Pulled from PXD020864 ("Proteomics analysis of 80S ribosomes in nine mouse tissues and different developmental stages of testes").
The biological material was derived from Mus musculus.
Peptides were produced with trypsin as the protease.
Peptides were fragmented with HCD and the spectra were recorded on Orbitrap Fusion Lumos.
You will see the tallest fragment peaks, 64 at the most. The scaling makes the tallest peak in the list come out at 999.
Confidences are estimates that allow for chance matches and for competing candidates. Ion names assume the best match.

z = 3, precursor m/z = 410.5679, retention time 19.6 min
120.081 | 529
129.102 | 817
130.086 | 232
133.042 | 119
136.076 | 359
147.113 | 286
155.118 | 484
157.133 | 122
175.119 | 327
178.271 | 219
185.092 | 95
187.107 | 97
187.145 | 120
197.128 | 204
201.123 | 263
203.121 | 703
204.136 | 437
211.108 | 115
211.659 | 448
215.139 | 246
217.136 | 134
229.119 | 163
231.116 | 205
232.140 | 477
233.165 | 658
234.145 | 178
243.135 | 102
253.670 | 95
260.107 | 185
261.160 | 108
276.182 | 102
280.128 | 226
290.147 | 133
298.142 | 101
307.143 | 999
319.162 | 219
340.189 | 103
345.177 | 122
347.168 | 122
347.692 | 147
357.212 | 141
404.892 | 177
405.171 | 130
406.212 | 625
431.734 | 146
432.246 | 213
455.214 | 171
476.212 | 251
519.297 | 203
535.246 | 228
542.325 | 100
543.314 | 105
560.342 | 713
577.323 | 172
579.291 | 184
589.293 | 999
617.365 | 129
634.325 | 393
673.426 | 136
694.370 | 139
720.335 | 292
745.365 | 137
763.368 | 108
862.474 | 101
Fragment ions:
147.113 → y1 +K
307.143 → y2 +C(+57.02)
406.212 → y3 +V
519.297 → y4 +L
634.325 → y5 +D
763.368 → y6 +E
129.102 → b2²⁺ +KK
130.086 → y1-NH3
347.692 → b6-NH3²⁺
404.892 → parent-NH3³⁺
340.189 → internal PLE
455.214 → internal PLED
133.042 → imm. C(cam)
Match: KKPLEDLVC(+57.02)K
Est. probability: 0.99
Close rivals: none
Calculated mass: 1228.6849 Da
Precursor error: -2.5 ppm
Backbone bonds with an ion: 7 of 9
Protein: E3 ubiquitin-protein ligase listerin (Ltn1, Q6A009)
Location: 587-596
Neutral mass: 1228.682 Da
Probably mixed in: VMLEDGR/2 at m/z 410.20, with y1 175.119, b2 231.116, y2 232.140, y3 347.168, y4 476.212, y5 589.293, y6 720.335